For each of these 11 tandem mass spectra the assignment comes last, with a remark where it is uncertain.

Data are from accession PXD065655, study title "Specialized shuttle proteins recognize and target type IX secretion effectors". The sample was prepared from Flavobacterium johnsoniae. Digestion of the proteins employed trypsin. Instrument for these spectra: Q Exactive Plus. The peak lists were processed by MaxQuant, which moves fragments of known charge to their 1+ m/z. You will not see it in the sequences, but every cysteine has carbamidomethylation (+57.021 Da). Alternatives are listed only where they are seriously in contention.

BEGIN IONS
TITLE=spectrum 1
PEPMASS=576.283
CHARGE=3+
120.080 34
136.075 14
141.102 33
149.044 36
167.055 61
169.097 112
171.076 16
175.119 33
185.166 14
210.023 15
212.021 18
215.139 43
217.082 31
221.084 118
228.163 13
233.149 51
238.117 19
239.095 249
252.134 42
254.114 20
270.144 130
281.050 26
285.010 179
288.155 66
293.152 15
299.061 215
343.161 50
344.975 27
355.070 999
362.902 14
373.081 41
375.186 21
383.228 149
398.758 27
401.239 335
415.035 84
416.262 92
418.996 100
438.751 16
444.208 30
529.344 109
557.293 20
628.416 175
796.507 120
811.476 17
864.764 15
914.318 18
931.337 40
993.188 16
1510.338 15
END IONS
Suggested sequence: TDDEGQGNNPAVIAAVR
How sure: 0.90
Marked peaks: y(1) = 175.119; y(4) = 416.262; y(5) = 529.344; y(6) = 628.416; y(8) = 796.507; y(8)(2+) = 398.758; b(2) = 217.082; b(9) = 931.337; b(9)-NH3 = 914.318

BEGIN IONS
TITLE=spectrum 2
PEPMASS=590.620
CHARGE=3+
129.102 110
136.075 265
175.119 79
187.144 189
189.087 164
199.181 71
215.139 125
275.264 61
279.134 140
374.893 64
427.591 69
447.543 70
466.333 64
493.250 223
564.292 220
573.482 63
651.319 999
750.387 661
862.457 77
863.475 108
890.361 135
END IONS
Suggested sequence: SEGDYINQLVSAGNFR
How sure: 0.90
Marked peaks: y(1) = 175.119; y(4) = 493.250; y(5) = 564.292; y(6) = 651.319; y(7) = 750.387; y(8) = 863.475; b(8)-NH3 = 890.361; a(2) = 189.087; imm Y = 136.075

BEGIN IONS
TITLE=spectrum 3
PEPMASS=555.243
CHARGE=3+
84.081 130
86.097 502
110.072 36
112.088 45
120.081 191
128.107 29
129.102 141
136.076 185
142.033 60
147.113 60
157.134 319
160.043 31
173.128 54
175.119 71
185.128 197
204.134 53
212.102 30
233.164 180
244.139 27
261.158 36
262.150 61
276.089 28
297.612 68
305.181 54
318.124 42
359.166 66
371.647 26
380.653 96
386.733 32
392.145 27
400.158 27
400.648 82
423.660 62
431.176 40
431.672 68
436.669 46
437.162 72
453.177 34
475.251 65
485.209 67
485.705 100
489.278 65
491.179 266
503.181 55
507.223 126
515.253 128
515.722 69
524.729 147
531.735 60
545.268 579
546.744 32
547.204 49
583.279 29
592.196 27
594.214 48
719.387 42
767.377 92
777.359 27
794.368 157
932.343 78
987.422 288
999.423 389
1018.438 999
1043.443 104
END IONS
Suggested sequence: THHSAPYMGM(ox)AMASR
How sure: 0.30
Alternatives: THHSAPYMGMAM(ox)ASR (confidence 0.15); THHSAPYM(ox)GMAMASR (confidence 0.10); anything else (confidence 0.45)
Localization is not certain.
Marked peaks for the first candidate: y(1) = 175.119; y(2) = 262.150; b(7) = 794.368; y(2)-H2O = 244.139; imm H = 110.072; imm R-NH3 = 112.088; imm Y = 136.076

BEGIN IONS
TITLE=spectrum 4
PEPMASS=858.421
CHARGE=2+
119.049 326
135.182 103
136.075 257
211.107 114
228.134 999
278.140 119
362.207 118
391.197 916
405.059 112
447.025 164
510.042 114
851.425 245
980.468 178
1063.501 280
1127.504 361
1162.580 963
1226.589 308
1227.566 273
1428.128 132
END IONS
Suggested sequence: LNYVVM(ox)ETGNTAM(ox)IK
How sure: 0.90
Marked peaks: y(8) = 851.425; y(9) = 980.468; y(10) = 1127.504; b(2) = 228.134; b(3) = 391.197; y(10)-CH4SO = 1063.501; y(11)-CH4SO = 1162.580; b(2)-NH3 = 211.107; internal YVV = 362.207; imm Y = 136.075

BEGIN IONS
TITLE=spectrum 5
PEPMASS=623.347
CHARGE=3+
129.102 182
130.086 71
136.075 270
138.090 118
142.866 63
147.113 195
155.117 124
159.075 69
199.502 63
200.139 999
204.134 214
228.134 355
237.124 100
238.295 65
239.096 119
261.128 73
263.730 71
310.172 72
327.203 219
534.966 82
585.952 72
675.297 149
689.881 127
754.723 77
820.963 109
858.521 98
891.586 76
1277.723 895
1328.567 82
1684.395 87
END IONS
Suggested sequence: NLVYTPNAHTVVIELGK
How sure: 0.90
Marked peaks: y(1) = 147.113; y(2) = 204.134; y(8) = 858.521; y(12) = 1277.723; y(13)(2+) = 689.881; y(15)(2+) = 820.963; b(2) = 228.134; b(3) = 327.203; y(1)-H2O = 129.102; y(1)-NH3 = 130.086; b(3)-NH3 = 310.172; a(2) = 200.139; imm Y = 136.075

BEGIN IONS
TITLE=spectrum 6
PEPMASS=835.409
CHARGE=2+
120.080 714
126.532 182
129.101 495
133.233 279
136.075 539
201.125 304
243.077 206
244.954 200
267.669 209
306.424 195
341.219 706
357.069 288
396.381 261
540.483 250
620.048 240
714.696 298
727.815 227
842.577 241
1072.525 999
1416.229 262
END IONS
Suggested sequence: ISFSYPEQTEFPPK
How sure: 0.60
Alternatives: anything else (confidence 0.40)
Marked peaks: y(3) = 341.219; y(9) = 1072.525; b(2) = 201.125; y(1)-H2O = 129.101; imm F = 120.080; imm Y = 136.075

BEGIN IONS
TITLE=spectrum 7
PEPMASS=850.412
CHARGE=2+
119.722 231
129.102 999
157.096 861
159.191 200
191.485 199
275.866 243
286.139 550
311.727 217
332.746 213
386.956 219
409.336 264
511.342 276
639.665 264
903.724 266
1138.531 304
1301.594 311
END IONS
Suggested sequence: GVELYNELNYTEAGK
How sure: 0.90
Marked peaks: y(10) = 1138.531; y(11) = 1301.594; b(2) = 157.096; b(3) = 286.139; a(2) = 129.102

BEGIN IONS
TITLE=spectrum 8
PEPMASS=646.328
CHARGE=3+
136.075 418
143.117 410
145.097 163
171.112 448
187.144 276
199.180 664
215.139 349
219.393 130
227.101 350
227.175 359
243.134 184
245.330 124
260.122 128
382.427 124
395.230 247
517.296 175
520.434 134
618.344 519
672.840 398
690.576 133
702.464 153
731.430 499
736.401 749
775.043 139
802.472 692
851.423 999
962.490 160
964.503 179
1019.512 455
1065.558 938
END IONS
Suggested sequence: AVTASYPEVGCAITQELK
How sure: 0.90
Marked peaks: y(4) = 517.296; y(5) = 618.344; y(6) = 731.430; y(7) = 802.472; y(8) = 962.490; y(9) = 1019.512; y(12)(2+) = 672.840; b(2) = 171.112; a(2) = 143.117; internal TAS = 260.122; imm Y = 136.075

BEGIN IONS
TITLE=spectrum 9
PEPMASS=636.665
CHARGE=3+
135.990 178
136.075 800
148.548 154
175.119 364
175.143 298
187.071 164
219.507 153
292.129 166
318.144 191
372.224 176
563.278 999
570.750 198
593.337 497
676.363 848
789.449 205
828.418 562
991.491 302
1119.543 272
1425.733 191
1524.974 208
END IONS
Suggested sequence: KINQNTEYQILTSNNK
How sure: 0.90
Marked peaks: y(5) = 563.278; y(6) = 676.363; y(7) = 789.449; b(7) = 828.418; b(8) = 991.491; b(9) = 1119.543; internal YQ = 292.129; imm Y = 136.075

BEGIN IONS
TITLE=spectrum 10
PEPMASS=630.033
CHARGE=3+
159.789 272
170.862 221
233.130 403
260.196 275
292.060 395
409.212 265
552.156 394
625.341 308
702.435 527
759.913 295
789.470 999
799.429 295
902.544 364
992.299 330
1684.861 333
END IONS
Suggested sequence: M(ox)IIGQSLGGLLSSEILLK
How sure: 0.60
Alternatives: anything else (confidence 0.40)
Marked peaks: y(2) = 260.196; y(6) = 702.435; y(7) = 789.470; y(8) = 902.544; a(2) = 233.130

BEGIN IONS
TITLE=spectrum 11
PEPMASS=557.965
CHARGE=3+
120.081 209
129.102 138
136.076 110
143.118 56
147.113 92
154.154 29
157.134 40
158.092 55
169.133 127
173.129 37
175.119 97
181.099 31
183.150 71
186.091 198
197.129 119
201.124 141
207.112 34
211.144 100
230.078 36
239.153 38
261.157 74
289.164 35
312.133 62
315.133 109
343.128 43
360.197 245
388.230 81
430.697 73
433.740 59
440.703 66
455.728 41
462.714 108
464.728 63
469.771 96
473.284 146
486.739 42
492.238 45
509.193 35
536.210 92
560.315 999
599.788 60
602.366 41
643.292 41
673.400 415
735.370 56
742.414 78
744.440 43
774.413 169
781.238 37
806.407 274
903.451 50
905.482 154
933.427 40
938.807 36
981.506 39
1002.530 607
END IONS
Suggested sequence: QKNNLTDNAISIGQR
How sure: 0.90
Marked peaks: y(1) = 175.119; y(3) = 360.197; y(4) = 473.284; y(5) = 560.315; y(6) = 673.400; y(7) = 744.440; b(8)(2+) = 464.728; y(1)-NH3 = 158.092; b(2)-H2O = 239.153; b(2)-H2O(2+) = 120.081; b(8)-H2O(2+) = 455.728